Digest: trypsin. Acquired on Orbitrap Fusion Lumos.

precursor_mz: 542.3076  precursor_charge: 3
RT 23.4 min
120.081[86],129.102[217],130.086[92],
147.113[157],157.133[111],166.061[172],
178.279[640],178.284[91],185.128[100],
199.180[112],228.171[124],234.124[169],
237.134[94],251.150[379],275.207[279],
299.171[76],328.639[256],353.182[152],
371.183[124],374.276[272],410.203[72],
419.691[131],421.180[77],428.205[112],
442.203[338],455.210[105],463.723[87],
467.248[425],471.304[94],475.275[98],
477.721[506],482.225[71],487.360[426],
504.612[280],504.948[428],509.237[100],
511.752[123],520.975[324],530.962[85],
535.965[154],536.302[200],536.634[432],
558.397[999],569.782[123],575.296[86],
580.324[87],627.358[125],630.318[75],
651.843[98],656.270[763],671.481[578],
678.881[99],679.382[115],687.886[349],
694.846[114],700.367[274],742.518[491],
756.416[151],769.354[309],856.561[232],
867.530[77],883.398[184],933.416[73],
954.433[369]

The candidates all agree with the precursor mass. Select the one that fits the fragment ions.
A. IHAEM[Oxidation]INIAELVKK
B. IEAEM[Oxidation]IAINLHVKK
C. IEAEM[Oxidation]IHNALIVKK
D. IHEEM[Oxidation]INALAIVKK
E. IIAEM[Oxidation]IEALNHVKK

Option D: IHEEM[Oxidation]INALAIVKK. A count of matched b and y ions gives 8 for A, 4 for B, 9 for C, 20 for D and 4 for E.

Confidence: 0.99
Annotation: y1 147.113, y2 275.207, y3 374.276, y4 487.360, y5 558.397, y6 671.481, y7 742.518, y8 856.561, y12^2 687.886, y13^2 756.416, y13^3 504.612, b2 251.150, b4 509.237, b5 656.270, b5^2 328.639, b6 769.354, b7 883.398, b7^2 442.203, b8 954.433, b8^2 477.721, b10^2 569.782, y1-18 129.102, y1-17 130.086, y12-18^2 678.881, precursor-64^3 520.975, precursor-18^3 536.302, precursor-17^3 536.634, internal AL-28 157.133, internal AL 185.128, internal VK 228.171, internal INA 299.171, y13^3 iso1 504.948, y12-18^2 iso1 679.382